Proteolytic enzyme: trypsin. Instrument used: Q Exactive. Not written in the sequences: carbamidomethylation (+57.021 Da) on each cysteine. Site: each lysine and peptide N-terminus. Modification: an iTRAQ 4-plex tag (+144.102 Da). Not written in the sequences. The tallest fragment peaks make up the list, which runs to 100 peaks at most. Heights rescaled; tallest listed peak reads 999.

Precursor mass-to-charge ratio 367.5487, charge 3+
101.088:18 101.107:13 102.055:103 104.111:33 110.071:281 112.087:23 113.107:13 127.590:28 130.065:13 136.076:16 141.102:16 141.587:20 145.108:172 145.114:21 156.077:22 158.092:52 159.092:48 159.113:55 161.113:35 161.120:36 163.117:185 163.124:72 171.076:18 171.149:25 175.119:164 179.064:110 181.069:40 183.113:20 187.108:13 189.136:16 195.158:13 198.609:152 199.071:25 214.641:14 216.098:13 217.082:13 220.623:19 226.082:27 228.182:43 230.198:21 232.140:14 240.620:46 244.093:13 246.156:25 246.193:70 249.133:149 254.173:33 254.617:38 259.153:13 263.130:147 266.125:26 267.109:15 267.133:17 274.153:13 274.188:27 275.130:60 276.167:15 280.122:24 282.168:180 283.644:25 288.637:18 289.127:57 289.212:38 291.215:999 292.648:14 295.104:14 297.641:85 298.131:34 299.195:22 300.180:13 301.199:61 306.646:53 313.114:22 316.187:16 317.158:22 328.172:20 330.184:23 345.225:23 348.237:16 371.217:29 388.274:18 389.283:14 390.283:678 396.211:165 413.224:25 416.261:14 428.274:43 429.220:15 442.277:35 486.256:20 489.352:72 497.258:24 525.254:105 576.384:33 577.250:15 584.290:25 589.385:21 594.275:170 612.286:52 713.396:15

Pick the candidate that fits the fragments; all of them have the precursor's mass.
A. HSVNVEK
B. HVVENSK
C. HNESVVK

C, which is HNESVVK. Compare the matched b and y ions: 3 for A, 3 for B and 12 for C.

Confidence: 99%
Explained peaks: 102.055 is imm E, 110.071 is imm H, 141.587 is b_1++, 145.108 is intact tag, 159.113 is int. SV-CO, 187.108 is int. SV, 198.609 is b_2++, 199.071 is int. ES-H2O, 216.098 is int. NE-CO, 217.082 is int. ES, 226.082 is int. NE-H2O, 244.093 is int. NE, 254.173 is a_1, 254.617 is b_3-NH3++, 263.130 is b_3++, 274.188 is y_1-NH3, 282.168 is b_1, 291.215 is y_1, 297.641 is b_4-H2O++, 298.131 is b_4-NH3++, 306.646 is b_4++, 390.283 is y_2, 396.211 is b_2, 489.352 is y_3, 497.258 is a_3, 525.254 is b_3, 576.384 is y_4, 584.290 is a_4, 594.275 is b_4-H2O, 612.286 is b_4